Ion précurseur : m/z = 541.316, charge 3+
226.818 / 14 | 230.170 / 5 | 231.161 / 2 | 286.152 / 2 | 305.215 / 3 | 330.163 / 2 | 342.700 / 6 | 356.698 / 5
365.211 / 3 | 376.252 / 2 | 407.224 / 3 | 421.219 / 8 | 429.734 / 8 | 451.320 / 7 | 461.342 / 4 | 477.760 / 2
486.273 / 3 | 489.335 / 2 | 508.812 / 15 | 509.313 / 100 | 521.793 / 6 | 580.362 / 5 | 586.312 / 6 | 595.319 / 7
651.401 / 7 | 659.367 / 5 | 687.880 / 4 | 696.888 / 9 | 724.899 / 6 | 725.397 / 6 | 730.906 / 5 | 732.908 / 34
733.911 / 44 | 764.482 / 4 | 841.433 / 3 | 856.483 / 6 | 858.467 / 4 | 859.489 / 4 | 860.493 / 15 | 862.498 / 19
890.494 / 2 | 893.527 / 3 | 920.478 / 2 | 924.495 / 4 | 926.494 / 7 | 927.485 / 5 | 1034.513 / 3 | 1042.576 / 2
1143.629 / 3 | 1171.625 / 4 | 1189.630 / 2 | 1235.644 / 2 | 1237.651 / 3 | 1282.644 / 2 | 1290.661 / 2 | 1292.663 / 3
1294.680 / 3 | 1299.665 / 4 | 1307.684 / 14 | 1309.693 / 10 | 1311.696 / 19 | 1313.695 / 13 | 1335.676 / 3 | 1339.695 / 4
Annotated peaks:
y1	451.320
y2	580.362
y3	651.401
y4	764.482
y5	893.527
b1++	231.161
b3++	365.211
b4	858.467
b4++	429.734
b5++	486.273
b6	1042.576
b6++	521.793
b7	1171.625
b7++	586.312
y7-H2O	1143.629
b3-NH3++	356.698
b4-NH3	841.433
b4-NH3++	421.219
b5-NH3++	477.760
whole tag	305.215
Call: [+304.2071]-RMHELAEK[+304.2071]
Confidence: 99%
Mods: a TMTpro tag on the N-terminus and a TMTpro tag on K8 | Formula: C58[13C]14H122N16[15N]4O19S | Theoretical neutral mass: 1620.9267 Da | Intensity explained: 17% | Bonds covered: 6 of 7 | Precursor neutral mass: 1620.926 Da

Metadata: Digestion: trypsin. Tandem mass spectra were obtained on Orbitrap Fusion Lumos.